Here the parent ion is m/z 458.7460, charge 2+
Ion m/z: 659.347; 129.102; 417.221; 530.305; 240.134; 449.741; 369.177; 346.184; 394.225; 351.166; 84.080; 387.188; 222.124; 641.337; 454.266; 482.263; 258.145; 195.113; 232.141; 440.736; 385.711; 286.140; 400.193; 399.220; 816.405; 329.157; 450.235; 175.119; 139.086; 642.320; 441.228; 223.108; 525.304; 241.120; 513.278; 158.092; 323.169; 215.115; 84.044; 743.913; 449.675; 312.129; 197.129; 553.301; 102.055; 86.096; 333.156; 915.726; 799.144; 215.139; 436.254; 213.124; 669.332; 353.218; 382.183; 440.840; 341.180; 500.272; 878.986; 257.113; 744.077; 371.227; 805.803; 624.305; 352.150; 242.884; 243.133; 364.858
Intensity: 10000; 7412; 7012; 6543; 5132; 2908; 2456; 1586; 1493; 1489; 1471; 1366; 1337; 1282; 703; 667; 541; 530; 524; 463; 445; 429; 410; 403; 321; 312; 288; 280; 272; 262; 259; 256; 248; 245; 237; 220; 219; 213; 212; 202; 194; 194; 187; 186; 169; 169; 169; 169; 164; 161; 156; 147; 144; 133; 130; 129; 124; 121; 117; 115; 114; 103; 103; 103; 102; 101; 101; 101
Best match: EKEIANGR
Confidence in the match: 99%
Modifications: none; Monoisotopic mass: 915.4774 Da; Precursor mass error: +0.1 ppm; Matched intensity: 73%; Bond coverage: 7 of 7; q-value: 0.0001; Order not fixed by the main ion series: none
Interpreted peaks: 84.044: imm(E-H2O), 84.080: imm(K-NH3), 86.096: imm(L/I), 102.055: a1, 158.092: y1-NH3, 175.119: y1, 215.115: y2-NH3, 215.139: internal EI-CO, 232.141: y2, 240.134: b2-H2O, 241.120: b2-NH3, 243.133: internal EI, 258.145: b2, 329.157: y3-NH3, 346.184: y3, 353.218: internal KEI-H2O, 369.177: b3-H2O, 371.227: internal KEI, 385.711: y7-NH3++, 387.188: b3, 394.225: y7++, 400.193: y4-NH3, 417.221: y4, 449.741: p-H2O++, 450.235: p-NH3++, 482.263: b4-H2O, 500.272: b4, 513.278: y5-NH3, 530.305: y5, 553.301: b5-H2O, 641.337: y6-H2O, 642.320: y6-NH3, 659.347: y6

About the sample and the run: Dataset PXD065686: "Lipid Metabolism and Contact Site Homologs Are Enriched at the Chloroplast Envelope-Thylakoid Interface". Source organism: Lathyrus oleraceus. Conditions of this sample: material: chloroplast membrane fraction; extract: sucrose gradient membrane fraction, in-gel tryptic digest. Protein cleavage by trypsin. The instrument used was Orbitrap Eclipse.